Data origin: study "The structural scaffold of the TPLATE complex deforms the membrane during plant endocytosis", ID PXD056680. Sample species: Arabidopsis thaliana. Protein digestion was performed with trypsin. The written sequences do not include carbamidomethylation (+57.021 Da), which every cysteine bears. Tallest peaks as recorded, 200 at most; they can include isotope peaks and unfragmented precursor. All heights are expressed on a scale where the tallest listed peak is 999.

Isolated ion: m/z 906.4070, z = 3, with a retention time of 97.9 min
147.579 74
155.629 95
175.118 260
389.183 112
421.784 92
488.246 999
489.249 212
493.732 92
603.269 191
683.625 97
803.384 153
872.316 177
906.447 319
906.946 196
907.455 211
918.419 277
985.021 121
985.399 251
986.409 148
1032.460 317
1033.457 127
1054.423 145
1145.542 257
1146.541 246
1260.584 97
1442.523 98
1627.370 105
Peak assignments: 175.12: y1 | 488.25: y4 | 489.25: y4 13C | 603.27: y5 | 803.38: y7 | 872.32: b8 | 918.42: y8 | 985.40: b9 | 986.41: b9 13C | 1032.46: y9 | 1033.46: y9 13C | 1054.42: b10-H2O | 1145.54: y10 | 1146.54: y10 13C
Peptide: NGHGDFEDLSENGSIINDSLDPTDR
Confidence in the match: probable
Modifications: none
Precursor mass error: +5.3 ppm
Cleavages seen: 9 of 24
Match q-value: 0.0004
Observed mass: 2716.199 Da
Residues the ladder does not order: N1-D8, S10-I15, S19-L20, P22-D24